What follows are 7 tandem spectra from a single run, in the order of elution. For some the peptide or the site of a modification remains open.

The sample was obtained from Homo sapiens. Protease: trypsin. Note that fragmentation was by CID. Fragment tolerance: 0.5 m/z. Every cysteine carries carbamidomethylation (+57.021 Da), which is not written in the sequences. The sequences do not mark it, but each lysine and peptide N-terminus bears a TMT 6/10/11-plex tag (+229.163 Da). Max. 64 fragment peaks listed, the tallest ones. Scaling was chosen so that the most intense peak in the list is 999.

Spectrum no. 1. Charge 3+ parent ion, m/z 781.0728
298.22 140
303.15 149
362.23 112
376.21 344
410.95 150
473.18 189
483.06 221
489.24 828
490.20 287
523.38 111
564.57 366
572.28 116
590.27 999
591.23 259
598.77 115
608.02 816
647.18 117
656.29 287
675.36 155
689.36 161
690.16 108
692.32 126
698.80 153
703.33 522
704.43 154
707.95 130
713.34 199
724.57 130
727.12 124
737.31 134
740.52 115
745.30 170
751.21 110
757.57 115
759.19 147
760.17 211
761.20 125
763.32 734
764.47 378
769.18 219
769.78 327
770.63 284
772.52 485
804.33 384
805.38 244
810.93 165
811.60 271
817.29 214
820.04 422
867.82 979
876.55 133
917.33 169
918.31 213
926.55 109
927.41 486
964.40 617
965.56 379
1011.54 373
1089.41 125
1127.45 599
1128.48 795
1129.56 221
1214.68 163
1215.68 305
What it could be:
#1 CWALGFYPAEITLTWQR, probability 99%
Formula: C108[13C]4H162N25[15N]O27S
Peak identities:
298.22 140 unassigned
303.15 149 y2
362.23 112 a1
376.21 344 unassigned
410.95 150 unassigned
473.18 189 unassigned
483.06 221 unassigned
489.24 828 y3
490.20 287 y3 isotope
523.38 111 unassigned
564.57 366 unassigned
572.28 116 y4-H2O
590.27 999 y4
591.23 259 y4 isotope
598.77 115 y10-H2O^2
608.02 816 y10^2
647.18 117 b3
656.29 287 unassigned
675.36 155 unassigned
689.36 161 y11^2
690.16 108 unassigned
692.32 126 unassigned
698.80 153 unassigned
703.33 522 y5
704.43 154 y5 isotope
707.95 130 unassigned
713.34 199 unassigned
724.57 130 unassigned
727.12 124 unassigned
737.31 134 unassigned
740.52 115 unassigned
745.30 170 unassigned
751.21 110 unassigned
757.57 115 unassigned
759.19 147 unassigned
760.17 211 unassigned
761.20 125 unassigned
763.32 734 y12^2
764.47 378 unassigned
769.18 219 unassigned
769.78 327 b11^2
770.63 284 unassigned
772.52 485 unassigned
804.33 384 y6
805.38 244 y6 isotope
810.93 165 b12-H2O^2
811.60 271 unassigned
817.29 214 b5
820.04 422 b12^2
867.82 979 unassigned
876.55 133 b13^2
917.33 169 y7
918.31 213 unassigned
926.55 109 unassigned
927.41 486 b14^2
964.40 617 b6
965.56 379 b6 isotope
1011.54 373 unassigned
1089.41 125 unassigned
1127.45 599 b7
1128.48 795 unassigned
1129.56 221 unassigned
1214.68 163 y10
1215.68 305 unassigned

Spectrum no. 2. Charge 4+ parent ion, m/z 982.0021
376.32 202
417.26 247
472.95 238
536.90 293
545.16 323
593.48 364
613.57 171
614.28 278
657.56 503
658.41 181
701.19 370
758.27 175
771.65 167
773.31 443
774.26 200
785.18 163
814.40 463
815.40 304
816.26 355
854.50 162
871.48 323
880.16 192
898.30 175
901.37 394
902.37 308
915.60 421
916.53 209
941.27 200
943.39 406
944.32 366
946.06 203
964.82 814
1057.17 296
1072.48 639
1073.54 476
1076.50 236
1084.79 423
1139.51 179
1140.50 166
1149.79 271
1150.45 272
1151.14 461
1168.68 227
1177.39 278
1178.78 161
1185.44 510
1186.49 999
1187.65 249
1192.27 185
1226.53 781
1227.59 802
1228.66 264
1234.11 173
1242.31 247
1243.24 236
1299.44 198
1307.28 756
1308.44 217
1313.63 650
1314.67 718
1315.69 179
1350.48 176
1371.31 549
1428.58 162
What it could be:
#1 TLQELEELQNDSEAIDQLALESPEVQDLQLER, probability 90%
Formula: C164[13C]4H275N42[15N]O64
Peak identities:
376.32 202 unassigned
417.26 247 y3
472.95 238 unassigned
536.90 293 unassigned
545.16 323 y4
593.48 364 unassigned
613.57 171 unassigned
614.28 278 unassigned
657.56 503 unassigned
658.41 181 unassigned
701.19 370 b4
758.27 175 unassigned
771.65 167 unassigned
773.31 443 y6
774.26 200 y6 isotope
785.18 163 unassigned
814.40 463 b5
815.40 304 b5 isotope
816.26 355 unassigned
854.50 162 unassigned
871.48 323 unassigned
880.16 192 unassigned
898.30 175 unassigned
901.37 394 y7
902.37 308 unassigned
915.60 421 unassigned
916.53 209 unassigned
941.27 200 unassigned
943.39 406 b6
944.32 366 unassigned
946.06 203 unassigned
964.82 814 unassigned
1057.17 296 unassigned
1072.48 639 b7
1073.54 476 b7 isotope
1076.50 236 unassigned
1084.79 423 unassigned
1139.51 179 y20-H2O^2
1140.50 166 unassigned
1149.79 271 unassigned
1150.45 272 b18^2
1151.14 461 unassigned
1168.68 227 unassigned
1177.39 278 unassigned
1178.78 161 unassigned
1185.44 510 b19^2 or b8
1186.49 999 unassigned
1187.65 249 unassigned
1192.27 185 y21^2
1226.53 781 y10
1227.59 802 unassigned
1228.66 264 unassigned
1234.11 173 unassigned
1242.31 247 b20^2
1243.24 236 unassigned
1299.44 198 unassigned
1307.28 756 unassigned
1308.44 217 unassigned
1313.63 650 b9 or y11
1314.67 718 unassigned
1315.69 179 unassigned
1350.48 176 b22^2
1371.31 549 unassigned
1428.58 162 unassigned

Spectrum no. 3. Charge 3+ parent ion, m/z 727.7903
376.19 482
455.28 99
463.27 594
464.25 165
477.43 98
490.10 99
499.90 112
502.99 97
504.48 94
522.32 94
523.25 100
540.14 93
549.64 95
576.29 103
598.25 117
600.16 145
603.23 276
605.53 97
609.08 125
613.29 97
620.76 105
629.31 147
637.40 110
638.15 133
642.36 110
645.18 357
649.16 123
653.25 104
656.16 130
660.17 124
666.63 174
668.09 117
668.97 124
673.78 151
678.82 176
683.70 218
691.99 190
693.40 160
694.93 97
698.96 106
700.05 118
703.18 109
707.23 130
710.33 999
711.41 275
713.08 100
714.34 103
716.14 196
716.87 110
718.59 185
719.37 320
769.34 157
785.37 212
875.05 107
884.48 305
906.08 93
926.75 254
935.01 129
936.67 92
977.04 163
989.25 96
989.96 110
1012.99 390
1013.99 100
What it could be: no peptide assigned

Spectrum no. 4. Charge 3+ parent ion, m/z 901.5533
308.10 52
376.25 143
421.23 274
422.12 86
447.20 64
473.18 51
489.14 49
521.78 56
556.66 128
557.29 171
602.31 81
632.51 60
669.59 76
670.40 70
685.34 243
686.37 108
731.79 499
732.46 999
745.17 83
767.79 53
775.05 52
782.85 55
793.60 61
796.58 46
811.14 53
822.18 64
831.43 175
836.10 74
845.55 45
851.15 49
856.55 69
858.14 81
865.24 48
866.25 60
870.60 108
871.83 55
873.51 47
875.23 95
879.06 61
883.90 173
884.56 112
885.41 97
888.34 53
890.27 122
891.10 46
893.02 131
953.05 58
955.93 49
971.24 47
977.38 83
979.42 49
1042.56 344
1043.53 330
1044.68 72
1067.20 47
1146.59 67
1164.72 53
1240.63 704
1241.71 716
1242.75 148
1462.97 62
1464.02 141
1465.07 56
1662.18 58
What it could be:
#1 NVLNSQNLQPPIIPLFPVIK, probability 90%
Formula: C122[13C]8H214N28[15N]2O31
Peak identities:
308.10 52 unassigned
376.25 143 y1
421.23 274 unassigned
422.12 86 unassigned
447.20 64 unassigned
473.18 51 unassigned
489.14 49 y2
521.78 56 y7^2
556.66 128 unassigned
557.29 171 unassigned
602.31 81 unassigned
632.51 60 unassigned
669.59 76 b10^2
670.40 70 unassigned
685.34 243 y4
686.37 108 y4 isotope
731.79 499 unassigned
732.46 999 y11^2
745.17 83 unassigned
767.79 53 unassigned
775.05 52 unassigned
782.85 55 unassigned
793.60 61 unassigned
796.58 46 unassigned
811.14 53 unassigned
822.18 64 unassigned
831.43 175 b13^2
836.10 74 unassigned
845.55 45 unassigned
851.15 49 unassigned
856.55 69 unassigned
858.14 81 unassigned
865.24 48 unassigned
866.25 60 unassigned
870.60 108 b14-H2O^2
871.83 55 unassigned
873.51 47 unassigned
875.23 95 unassigned
879.06 61 unassigned
883.90 173 unassigned
884.56 112 unassigned
885.41 97 unassigned
888.34 53 unassigned
890.27 122 unassigned
891.10 46 unassigned
893.02 131 unassigned
953.05 58 unassigned
955.93 49 unassigned
971.24 47 unassigned
977.38 83 unassigned
979.42 49 unassigned
1042.56 344 y7
1043.53 330 unassigned
1044.68 72 unassigned
1067.20 47 unassigned
1146.59 67 unassigned
1164.72 53 unassigned
1240.63 704 b9
1241.71 716 unassigned
1242.75 148 unassigned
1462.97 62 y11
1464.02 141 unassigned
1465.07 56 unassigned
1662.18 58 unassigned

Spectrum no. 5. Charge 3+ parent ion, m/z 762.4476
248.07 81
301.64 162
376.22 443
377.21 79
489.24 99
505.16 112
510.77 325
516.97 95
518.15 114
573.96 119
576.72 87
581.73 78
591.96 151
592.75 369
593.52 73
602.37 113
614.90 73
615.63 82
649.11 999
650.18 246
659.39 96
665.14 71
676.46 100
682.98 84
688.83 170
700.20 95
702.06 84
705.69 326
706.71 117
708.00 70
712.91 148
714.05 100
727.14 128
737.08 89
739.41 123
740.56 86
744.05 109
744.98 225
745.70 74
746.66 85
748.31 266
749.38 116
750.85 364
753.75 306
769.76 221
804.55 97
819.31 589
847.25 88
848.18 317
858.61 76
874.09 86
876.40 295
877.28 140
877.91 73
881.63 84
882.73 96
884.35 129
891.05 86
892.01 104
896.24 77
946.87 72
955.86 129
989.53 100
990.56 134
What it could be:
#1 EAIGAVIHYLLQVGSEK, probability 99%
Formula: C99[13C]8H175N23[15N]2O29
Peak identities:
248.07 81 unassigned
301.64 162 unassigned
376.22 443 y1
377.21 79 y1 isotope
489.24 99 unassigned
505.16 112 y2
510.77 325 b8^2
516.97 95 unassigned
518.15 114 unassigned
573.96 119 unassigned
576.72 87 unassigned
581.73 78 y14^3
591.96 151 unassigned
592.75 369 b9^2
593.52 73 unassigned
602.37 113 unassigned
614.90 73 unassigned
615.63 82 unassigned
649.11 999 y4 or b10^2
650.18 246 unassigned
659.39 96 unassigned
665.14 71 unassigned
676.46 100 unassigned
682.98 84 unassigned
688.83 170 unassigned
700.20 95 unassigned
702.06 84 y10^2
705.69 326 b11^2
706.71 117 unassigned
708.00 70 unassigned
712.91 148 unassigned
714.05 100 unassigned
727.14 128 unassigned
737.08 89 unassigned
739.41 123 unassigned
740.56 86 unassigned
744.05 109 unassigned
744.98 225 unassigned
745.70 74 unassigned
746.66 85 unassigned
748.31 266 y5
749.38 116 y5 isotope
750.85 364 unassigned
753.75 306 unassigned
769.76 221 unassigned
804.55 97 unassigned
819.31 589 b13^2
847.25 88 b14^2
848.18 317 unassigned
858.61 76 unassigned
874.09 86 unassigned
876.40 295 y6
877.28 140 y6 isotope
877.91 73 unassigned
881.63 84 unassigned
882.73 96 unassigned
884.35 129 unassigned
891.05 86 b15^2
892.01 104 unassigned
896.24 77 unassigned
946.87 72 unassigned
955.86 129 unassigned
989.53 100 y7
990.56 134 unassigned

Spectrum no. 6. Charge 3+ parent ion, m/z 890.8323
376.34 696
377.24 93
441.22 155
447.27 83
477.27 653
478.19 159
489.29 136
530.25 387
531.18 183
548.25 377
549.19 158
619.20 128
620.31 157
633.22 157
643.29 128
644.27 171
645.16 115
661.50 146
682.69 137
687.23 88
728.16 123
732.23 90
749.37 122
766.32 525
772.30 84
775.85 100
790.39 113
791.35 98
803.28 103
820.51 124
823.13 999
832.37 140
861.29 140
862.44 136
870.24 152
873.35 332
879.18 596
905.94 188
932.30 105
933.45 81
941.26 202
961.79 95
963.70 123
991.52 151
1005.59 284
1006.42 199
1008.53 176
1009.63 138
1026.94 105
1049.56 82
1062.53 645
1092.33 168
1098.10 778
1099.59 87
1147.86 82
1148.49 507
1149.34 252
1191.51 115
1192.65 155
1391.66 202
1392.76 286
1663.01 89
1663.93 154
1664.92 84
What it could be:
#1 YSTPVDIWSIGTIFAELATK, probability 99%
Formula: C120[13C]8H198N24[15N]2O35
Peak identities:
376.34 696 y1
377.24 93 y1 isotope
441.22 155 unassigned
447.27 83 unassigned
477.27 653 y2
478.19 159 y2 isotope
489.29 136 unassigned
530.25 387 unassigned
531.18 183 unassigned
548.25 377 y3
549.19 158 y3 isotope
619.20 128 unassigned
620.31 157 unassigned
633.22 157 unassigned
643.29 128 unassigned
644.27 171 unassigned
645.16 115 unassigned
661.50 146 y4
682.69 137 unassigned
687.23 88 unassigned
728.16 123 unassigned
732.23 90 unassigned
749.37 122 a5
766.32 525 b12-H2O^2
772.30 84 unassigned
775.85 100 b12^2
790.39 113 y5
791.35 98 unassigned
803.28 103 unassigned
820.51 124 unassigned
823.13 999 b13-H2O^2
832.37 140 b13^2
861.29 140 unassigned
862.44 136 unassigned
870.24 152 unassigned
873.35 332 unassigned
879.18 596 unassigned
905.94 188 b14^2
932.30 105 unassigned
933.45 81 unassigned
941.26 202 b15^2
961.79 95 unassigned
963.70 123 unassigned
991.52 151 y7-NH3
1005.59 284 b7 or b16^2
1006.42 199 unassigned
1008.53 176 y7
1009.63 138 y7 isotope
1026.94 105 unassigned
1049.56 82 unassigned
1062.53 645 b17^2
1092.33 168 unassigned
1098.10 778 unassigned
1099.59 87 unassigned
1147.86 82 unassigned
1148.49 507 b19^2
1149.34 252 unassigned
1191.51 115 b8
1192.65 155 unassigned
1391.66 202 b10
1392.76 286 y11
1663.01 89 unassigned
1663.93 154 unassigned
1664.92 84 unassigned

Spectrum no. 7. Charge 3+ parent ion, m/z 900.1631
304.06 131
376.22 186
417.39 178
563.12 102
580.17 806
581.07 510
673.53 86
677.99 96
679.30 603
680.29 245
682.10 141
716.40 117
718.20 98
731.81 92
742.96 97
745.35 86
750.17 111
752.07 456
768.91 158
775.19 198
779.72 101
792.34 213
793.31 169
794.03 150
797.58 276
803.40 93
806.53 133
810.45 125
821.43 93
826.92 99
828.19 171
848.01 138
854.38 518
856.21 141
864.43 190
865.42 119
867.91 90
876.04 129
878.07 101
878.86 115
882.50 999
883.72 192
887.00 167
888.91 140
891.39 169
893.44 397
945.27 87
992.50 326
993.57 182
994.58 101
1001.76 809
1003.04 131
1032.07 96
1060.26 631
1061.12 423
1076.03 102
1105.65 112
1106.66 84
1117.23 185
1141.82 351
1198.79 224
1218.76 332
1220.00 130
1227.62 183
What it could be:
#1 TLFSAAQLTAECAIVTLVYLER, probability 99%
Formula: C119[13C]4H201N28[15N]O36S
Peak identities:
304.06 131 y2
376.22 186 unassigned
417.39 178 unassigned
563.12 102 unassigned
580.17 806 y4
581.07 510 unassigned
673.53 86 unassigned
677.99 96 unassigned
679.30 603 y5
680.29 245 y5 isotope
682.10 141 b11^2
716.40 117 unassigned
718.20 98 unassigned
731.81 92 unassigned
742.96 97 unassigned
745.35 86 unassigned
750.17 111 unassigned
752.07 456 unassigned
768.91 158 y13^2
775.19 198 unassigned
779.72 101 unassigned
792.34 213 y6
793.31 169 unassigned
794.03 150 unassigned
797.58 276 b13^2
803.40 93 unassigned
806.53 133 unassigned
810.45 125 unassigned
821.43 93 unassigned
826.92 99 unassigned
828.19 171 unassigned
848.01 138 unassigned
854.38 518 b14^2
856.21 141 unassigned
864.43 190 unassigned
865.42 119 unassigned
867.91 90 unassigned
876.04 129 y15^2
878.07 101 unassigned
878.86 115 unassigned
882.50 999 unassigned
883.72 192 unassigned
887.00 167 unassigned
888.91 140 unassigned
891.39 169 unassigned
893.44 397 y7
945.27 87 unassigned
992.50 326 y8
993.57 182 y8 isotope
994.58 101 unassigned
1001.76 809 b17-H2O^2
1003.04 131 unassigned
1032.07 96 unassigned
1060.26 631 b18^2
1061.12 423 unassigned
1076.03 102 unassigned
1105.65 112 y9
1106.66 84 y9 isotope
1117.23 185 unassigned
1141.82 351 b19^2
1198.79 224 unassigned
1218.76 332 unassigned
1220.00 130 unassigned
1227.62 183 unassigned